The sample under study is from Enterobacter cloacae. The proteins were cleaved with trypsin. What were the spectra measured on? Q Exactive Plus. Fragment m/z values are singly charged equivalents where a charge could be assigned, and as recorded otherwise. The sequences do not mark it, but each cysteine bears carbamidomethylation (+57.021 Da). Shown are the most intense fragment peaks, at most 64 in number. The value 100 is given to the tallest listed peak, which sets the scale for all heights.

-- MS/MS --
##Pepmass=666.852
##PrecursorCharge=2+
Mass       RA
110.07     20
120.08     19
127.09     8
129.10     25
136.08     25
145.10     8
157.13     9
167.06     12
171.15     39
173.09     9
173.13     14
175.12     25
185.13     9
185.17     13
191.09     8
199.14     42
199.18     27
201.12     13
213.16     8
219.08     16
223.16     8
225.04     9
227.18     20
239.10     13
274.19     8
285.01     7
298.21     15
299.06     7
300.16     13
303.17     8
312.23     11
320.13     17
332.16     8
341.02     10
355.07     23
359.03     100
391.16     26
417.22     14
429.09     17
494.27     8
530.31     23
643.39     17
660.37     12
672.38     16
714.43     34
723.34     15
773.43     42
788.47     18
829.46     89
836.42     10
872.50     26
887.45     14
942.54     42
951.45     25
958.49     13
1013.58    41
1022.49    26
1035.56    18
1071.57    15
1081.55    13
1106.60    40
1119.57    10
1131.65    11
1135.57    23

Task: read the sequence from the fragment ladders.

With m/z 666.852 and charge 2+, the precursor has a neutral mass of 1331.689 Da.

y series read C-terminus first; origin at water plus a proton (19.018):
y1 175.12: +156.10 = R
y3 417.22: +242.10 = a gap that could be N + Q
y4 530.31: +113.09 = L/I
y5 643.39: +113.08 = L/I
y6 714.43: +71.04 = A
y7 829.46: +115.03 = D
y8 942.54: +113.08 = L/I
y9 1013.58: +71.04 = A
From: last y ion; to: whole peptide (MH+); difference: 319.12 = a gap, left open

With a proton (1.007) as the starting point, the b ladder from the N-terminus reads:
b2 173.09: +172.08 = a gap that could be A + T
b3 320.13: +147.04 = M(+15.99)
b4 391.16: +71.03 = A

That gives <gap 172.08>M(ox)ALDALL<gap 242.10>R; these steps do not settle the rest. L = Leu or Ile.

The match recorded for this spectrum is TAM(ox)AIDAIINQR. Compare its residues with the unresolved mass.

Gap 172.08 -> TA (172.085)
Gap 242.10 -> NQ (242.102)
The whole peptide comes to 1331.687 Da, against 1331.689 measured.

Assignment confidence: 99%
Annotated peaks: 145.10 (a2), 173.09 (b2), 175.12 (y1), 298.21 (AII internal), 300.16 (AID internal), 320.13 (b3), 332.16 (M(ox)AI internal), 391.16 (b4), 417.22 (y3), 530.31 (y4), 643.39 (y5), 714.43 (y6), 829.46 (y7), 942.54 (y8), 1013.58 (y9)